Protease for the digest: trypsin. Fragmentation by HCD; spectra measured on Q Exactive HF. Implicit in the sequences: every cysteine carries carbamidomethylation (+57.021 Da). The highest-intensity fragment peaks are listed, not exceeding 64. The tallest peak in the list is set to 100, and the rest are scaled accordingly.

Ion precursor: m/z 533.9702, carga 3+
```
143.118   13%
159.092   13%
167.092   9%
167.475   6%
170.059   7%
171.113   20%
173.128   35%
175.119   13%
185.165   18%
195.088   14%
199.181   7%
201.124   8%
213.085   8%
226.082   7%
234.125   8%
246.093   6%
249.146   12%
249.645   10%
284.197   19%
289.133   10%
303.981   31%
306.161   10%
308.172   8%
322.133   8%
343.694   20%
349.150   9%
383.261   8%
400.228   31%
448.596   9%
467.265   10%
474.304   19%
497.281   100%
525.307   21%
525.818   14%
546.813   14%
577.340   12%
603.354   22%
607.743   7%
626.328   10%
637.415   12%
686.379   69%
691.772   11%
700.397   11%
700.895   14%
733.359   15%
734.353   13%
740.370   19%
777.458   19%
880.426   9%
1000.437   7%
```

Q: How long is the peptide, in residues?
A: It has 15 residues.

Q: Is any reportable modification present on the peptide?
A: Modifications to report: none.

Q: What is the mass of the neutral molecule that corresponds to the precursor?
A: It is 1598.889 Da, since (m/z − 1.00728) × 3 gives that value.

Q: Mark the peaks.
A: 175.119 y1, 474.304 y4, 686.379 y6, 343.694 y6^2, 546.813 y10^2, 603.354 y11^2, 700.397 y13^2, 467.265 y13^3, 201.124 b2, 777.458 b8, 497.281 b10-H2O^2, 173.128 a2, 167.092 int. GH-CO, 195.088 int. GH, 213.085 int. PD, 308.172 int. IGH, 700.895 y13^2 isotope

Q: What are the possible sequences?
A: SIGHLGVLHPDVISR [0.99]
Likely also present: VALVYGQMNEPPGAR, charge 3, m/z 534.61; its peaks: 171.113 b2, 284.197 b3, 400.228 y4, 626.328 y6, 740.370 y7